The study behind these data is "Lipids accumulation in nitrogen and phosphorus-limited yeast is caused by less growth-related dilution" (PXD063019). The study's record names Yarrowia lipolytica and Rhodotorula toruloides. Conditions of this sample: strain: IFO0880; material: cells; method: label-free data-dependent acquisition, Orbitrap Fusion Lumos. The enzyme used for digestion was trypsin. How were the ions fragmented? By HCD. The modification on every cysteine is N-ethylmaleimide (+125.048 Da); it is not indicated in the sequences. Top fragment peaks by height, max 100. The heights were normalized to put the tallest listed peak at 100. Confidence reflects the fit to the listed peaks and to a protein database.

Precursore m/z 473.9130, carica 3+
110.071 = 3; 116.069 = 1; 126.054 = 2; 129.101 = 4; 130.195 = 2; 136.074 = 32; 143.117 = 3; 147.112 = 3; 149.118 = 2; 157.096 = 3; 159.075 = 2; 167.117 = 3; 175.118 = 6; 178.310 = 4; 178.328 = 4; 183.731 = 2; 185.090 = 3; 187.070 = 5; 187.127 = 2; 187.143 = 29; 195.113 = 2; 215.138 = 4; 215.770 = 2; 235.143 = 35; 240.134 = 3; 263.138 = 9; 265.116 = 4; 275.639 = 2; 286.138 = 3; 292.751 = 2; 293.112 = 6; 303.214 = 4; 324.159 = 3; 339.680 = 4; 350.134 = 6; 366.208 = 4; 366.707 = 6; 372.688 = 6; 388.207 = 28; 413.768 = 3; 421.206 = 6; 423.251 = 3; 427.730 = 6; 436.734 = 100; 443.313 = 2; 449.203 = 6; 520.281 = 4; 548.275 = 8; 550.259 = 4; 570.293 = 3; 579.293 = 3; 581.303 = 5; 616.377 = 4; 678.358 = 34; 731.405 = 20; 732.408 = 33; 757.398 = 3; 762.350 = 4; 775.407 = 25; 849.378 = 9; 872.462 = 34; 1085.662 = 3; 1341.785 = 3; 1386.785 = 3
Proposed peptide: VYEGVPPPYDRK
Match confidence: 99%
Precursor error: -1.6 ppm | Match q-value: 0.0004 | Observed mass: 1418.717 Da | Residues whose order the peaks leave open: V1-Y2, E3-G4, Y9-D10
Peaks accounted for: {"y1 +K": 147.112, "y2 +R": 303.214, "y4 +YD": 581.303, "y5 +P": 678.358, "y5++": 339.680, "y6 +P": 775.407, "y6++": 388.207, "y7 +P": 872.462, "y7++": 436.734, "y10++ +EGV": 579.293, "b2 +VY": 263.138, "b4 +EG": 449.203, "b5 +V": 548.275, "y1-H2O": 129.101, "y6-H2O": 757.398, "y7-H2O++": 427.730, "y10-H2O++": 570.293, "a2": 235.143, "a4": 421.206, "internal-GV": 157.096, "internal-EG-CO": 159.075, "internal-PP-CO": 167.117, "internal-EG": 187.070, "internal-PP": 195.113, "internal-YE-CO": 265.116, "internal-EGV": 286.138, "internal-YE": 293.112, "internal-YEG": 350.134, "Imm-Y": 136.074}